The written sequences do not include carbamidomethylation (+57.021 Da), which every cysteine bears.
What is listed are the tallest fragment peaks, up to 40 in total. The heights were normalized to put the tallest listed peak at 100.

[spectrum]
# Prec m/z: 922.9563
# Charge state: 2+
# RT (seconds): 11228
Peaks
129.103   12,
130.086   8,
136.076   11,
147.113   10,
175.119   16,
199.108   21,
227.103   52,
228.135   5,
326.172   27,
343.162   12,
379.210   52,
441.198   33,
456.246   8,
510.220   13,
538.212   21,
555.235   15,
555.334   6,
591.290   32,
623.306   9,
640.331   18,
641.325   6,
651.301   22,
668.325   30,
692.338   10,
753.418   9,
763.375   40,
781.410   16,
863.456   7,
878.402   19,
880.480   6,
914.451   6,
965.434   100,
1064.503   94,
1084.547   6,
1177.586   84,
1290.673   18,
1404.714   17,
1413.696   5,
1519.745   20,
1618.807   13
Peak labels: 175.119 (y1), 379.210 (y3), 591.290 (y5), 692.338 (y6), 763.375 (y7), 878.402 (y8), 965.434 (y9), 1064.503 (y10), 1177.586 (y11), 1290.673 (y12), 1404.714 (y13), 1519.745 (y14), 1618.807 (y15), 227.103 (b2), 326.172 (b3), 441.198 (b4), 668.325 (b6), 781.410 (b7), 880.480 (b8), 538.212 (b5-NH3), 651.301 (b6-NH3), 863.456 (b8-NH3), 199.108 (a2), 640.331 (a6), 753.418 (a7), 914.451 (prec-NH3(2+)), 228.135 (int. NL), 343.162 (int. DNL), 456.246 (int. DNLL)
Match: PEVDNLLVSDATPDGFR (prob. 99%)
PTMs: none
Elemental formula: C80H125N21O29
Precursor mass error: +1.5 ppm
Protein match: Tenascin (TNC, P24821)
Protein positions: 1621-1637
Measured neutral mass: 1843.898 Da
Residues the ladder does not order: P1-E2, P13-D14, G15-F16

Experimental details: Organism(s): Homo sapiens. Recorded for this sample: material: high-grade serous ovarian tumour tissue; clinical group: high-grade serous ovarian cancer. Fragment ions were generated by HCD.